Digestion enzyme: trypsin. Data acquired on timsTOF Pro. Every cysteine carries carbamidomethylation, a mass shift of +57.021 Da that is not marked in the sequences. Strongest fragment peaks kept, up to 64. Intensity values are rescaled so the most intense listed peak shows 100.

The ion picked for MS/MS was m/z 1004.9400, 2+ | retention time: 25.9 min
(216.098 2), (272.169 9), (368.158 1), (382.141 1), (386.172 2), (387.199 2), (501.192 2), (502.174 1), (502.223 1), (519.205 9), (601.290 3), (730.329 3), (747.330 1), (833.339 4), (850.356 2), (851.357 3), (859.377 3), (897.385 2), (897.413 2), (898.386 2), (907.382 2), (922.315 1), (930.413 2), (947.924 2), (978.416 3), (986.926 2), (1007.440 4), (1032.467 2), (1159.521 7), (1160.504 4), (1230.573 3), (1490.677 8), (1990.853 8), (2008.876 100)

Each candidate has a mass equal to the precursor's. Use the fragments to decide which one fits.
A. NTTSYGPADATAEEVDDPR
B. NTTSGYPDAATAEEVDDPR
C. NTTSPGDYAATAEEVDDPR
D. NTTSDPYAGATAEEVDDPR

Choose D, NTTSDPYAGATAEEVDDPR.

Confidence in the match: 0.99
Assignments: 216.098 -> b2+; 272.169 -> y2+; 386.172 -> b4-H2O+; 387.199 -> y3+; 501.192 -> b5-H2O+; 502.174 -> b5-NH3+; 502.223 -> y4+; 519.205 -> b5+; 601.290 -> y5+; 730.329 -> y6+; 833.339 -> b8-NH3+; 850.356 -> b8+; 859.377 -> y7+; 897.385 -> y17++; 907.382 -> b9+; 930.413 -> y8+; 947.924 -> y18++; 978.416 -> b10+; 1159.521 -> y11+; 1230.573 -> y12+; 1490.677 -> y14+; 2008.876 -> p+